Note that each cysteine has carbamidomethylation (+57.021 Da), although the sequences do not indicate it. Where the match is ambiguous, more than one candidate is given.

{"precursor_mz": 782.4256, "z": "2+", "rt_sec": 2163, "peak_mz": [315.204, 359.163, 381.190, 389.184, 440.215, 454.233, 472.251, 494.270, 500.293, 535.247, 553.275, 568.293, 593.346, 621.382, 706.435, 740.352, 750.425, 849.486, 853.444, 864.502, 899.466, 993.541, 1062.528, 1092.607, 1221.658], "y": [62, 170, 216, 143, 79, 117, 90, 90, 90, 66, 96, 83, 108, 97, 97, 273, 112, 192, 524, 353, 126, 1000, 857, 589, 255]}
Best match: IGTAEVESALVLHPQ (very strong, 99%)
Modified residues: none; Chemical formula: C69H114N18O23; Monoisotopic mass: 1562.8304 Da; Precursor mass error: +4.0 ppm; Intensity explained: 50%; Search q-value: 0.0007; Residues the ladder does not order: I1-A4, S8-A9, H13-Q15
Marked peaks:
993.541  y9
1092.607  y10
864.502  y8
1221.658  y11
381.190  y3
454.233  b5-H2O
593.346  y5
706.435  y6
472.251  b5
494.270  y4

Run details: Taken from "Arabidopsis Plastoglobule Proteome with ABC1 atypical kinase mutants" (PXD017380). The sample originates from Arabidopsis thaliana. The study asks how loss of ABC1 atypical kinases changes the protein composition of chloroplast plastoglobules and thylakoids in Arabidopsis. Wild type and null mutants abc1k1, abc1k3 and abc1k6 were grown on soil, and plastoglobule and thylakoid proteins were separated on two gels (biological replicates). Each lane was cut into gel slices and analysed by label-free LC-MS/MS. Thylakoids pelleted from leaf homogenate; plastoglobules released by sonication and floated on sucrose, lyophilized; SDS-PAGE, lanes cut into 7 or 9 slices, in-gel trypsin digestion; label-free nano-LC-MS/MS on Q Exactive. The sample: strain: Col-0; time: 2.5 weeks growth; medium: soil, 16 hour photoperiod. Digestion was done with trypsin. What were the spectra measured on? Q Exactive.